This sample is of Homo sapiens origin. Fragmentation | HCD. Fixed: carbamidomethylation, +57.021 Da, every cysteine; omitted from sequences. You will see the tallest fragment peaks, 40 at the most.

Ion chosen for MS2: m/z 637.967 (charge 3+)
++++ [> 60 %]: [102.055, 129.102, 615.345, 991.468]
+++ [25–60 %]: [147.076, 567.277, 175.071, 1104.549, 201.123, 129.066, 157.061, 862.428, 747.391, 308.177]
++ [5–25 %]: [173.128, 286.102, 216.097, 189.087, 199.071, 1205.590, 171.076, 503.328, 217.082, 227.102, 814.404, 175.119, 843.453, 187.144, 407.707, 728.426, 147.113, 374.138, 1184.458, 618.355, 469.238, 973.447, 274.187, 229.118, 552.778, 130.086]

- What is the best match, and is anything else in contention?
  SSESTNTTIEDEDTKVR 99%

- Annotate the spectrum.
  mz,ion
102.06,imm(E)
991.47,y8
147.08,a2
175.07,b2
1104.55,y9
157.06,b2-H2O
862.43,y7
747.39,y6
286.10,b3-H2O
1205.59,y10
503.33,y4
175.12,y1
618.36,y5
973.45,y8-H2O
274.19,y2
552.78,y9²⁺

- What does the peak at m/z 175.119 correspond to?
  Peak at m/z 175.119, assigned y1: the last residue (R), charge 1+.

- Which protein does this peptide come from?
  Calcium/calmodulin-dependent protein kinase type II subunit alpha (CAMK2A, Q9UQM7), residues 330 to 346.